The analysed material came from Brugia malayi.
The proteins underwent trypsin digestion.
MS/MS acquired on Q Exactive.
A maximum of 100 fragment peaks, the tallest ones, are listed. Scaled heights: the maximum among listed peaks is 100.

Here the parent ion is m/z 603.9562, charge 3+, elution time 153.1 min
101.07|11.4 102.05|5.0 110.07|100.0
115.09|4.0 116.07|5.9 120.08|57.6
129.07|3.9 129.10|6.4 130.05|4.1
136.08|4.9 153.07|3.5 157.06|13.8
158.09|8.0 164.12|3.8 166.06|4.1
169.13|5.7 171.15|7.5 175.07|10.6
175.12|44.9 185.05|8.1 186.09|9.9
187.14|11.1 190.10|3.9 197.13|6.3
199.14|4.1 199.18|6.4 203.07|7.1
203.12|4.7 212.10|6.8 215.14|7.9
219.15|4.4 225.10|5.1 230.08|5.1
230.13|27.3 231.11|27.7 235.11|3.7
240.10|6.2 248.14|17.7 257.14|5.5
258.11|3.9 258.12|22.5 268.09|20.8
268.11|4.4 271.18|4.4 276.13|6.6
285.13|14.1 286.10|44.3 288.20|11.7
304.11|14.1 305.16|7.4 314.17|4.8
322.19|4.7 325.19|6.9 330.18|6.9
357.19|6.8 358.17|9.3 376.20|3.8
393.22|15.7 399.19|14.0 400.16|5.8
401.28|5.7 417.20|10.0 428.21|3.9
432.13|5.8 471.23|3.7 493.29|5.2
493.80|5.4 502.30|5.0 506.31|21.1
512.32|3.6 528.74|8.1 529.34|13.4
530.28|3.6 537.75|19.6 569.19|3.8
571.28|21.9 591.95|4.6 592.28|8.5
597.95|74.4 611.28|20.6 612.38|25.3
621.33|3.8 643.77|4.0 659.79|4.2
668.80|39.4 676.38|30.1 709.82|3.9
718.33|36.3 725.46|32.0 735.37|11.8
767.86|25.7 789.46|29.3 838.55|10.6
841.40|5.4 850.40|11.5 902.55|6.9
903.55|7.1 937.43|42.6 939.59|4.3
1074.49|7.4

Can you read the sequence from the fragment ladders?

The precursor appears at m/z 603.9562 with charge 3+; its neutral mass is 1808.847 Da.

y series (read from the C-terminus; start 19.018, water plus a proton):
y1 175.12: +156.10 = R
y2 322.19: +147.07 = F
y3 393.22: +71.03 = A
y4 506.31: +113.09 = L/I
y5 621.33: +115.02 = D
y6 735.37: +114.04 = N
y7 850.40: +115.03 = D
y8 937.43: +87.03 = S
y9 1074.49: +137.06 = H
From the last y ion to the whole peptide (MH+): 735.36 = an unread stretch

These singly charged ions give only part of the sequence: (735.36 Da)HSDNDLAFR. I and L are not distinguished.

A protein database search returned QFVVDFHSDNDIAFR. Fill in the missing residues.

735.36 Da is QFVVDF, whose residues add up to 735.359.
Its calculated mass is 1808.848 Da, and the precursor gives 1808.847.

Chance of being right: 0.99
Fragment assignments: {"175.12": "y_1", "322.19": "y_2", "393.22": "y_3", "506.31": "y_4", "621.33": "y_5", "735.37": "y_6", "850.40": "y_7", "937.43": "y_8", "1074.49": "y_9", "537.75": "y_9^2+", "611.28": "y_10^2+", "668.80": "y_11^2+", "718.33": "y_12^2+", "767.86": "y_13^2+", "841.40": "y_14^2+", "276.13": "b_2", "158.09": "y_1-NH3", "305.16": "y_2-NH3", "376.20": "y_3-NH3", "528.74": "y_9-H2O^2+", "659.79": "y_11-H2O^2+", "709.82": "y_12-NH3^2+", "258.12": "b_2-H2O", "357.19": "b_3-H2O", "358.17": "b_3-NH3", "571.28": "b_5-H2O", "428.21": "b_7-H2O^2+", "643.77": "b_11-H2O^2+", "101.07": "a_1", "248.14": "a_2", "597.95": "p-H2O^3+", "171.15": "int. VV-CO", "175.07": "int. SD-CO", "185.05": "int. SD-H2O", "199.14": "int. VV", "203.07": "int. SD", "225.10": "int. HS", "230.08": "int. DN", "257.14": "int. FH-CO", "285.13": "int. FH", "314.17": "int. VVD", "400.16": "int. DFH", "432.13": "int. SDND", "110.07": "immonium H", "120.08": "immonium F"}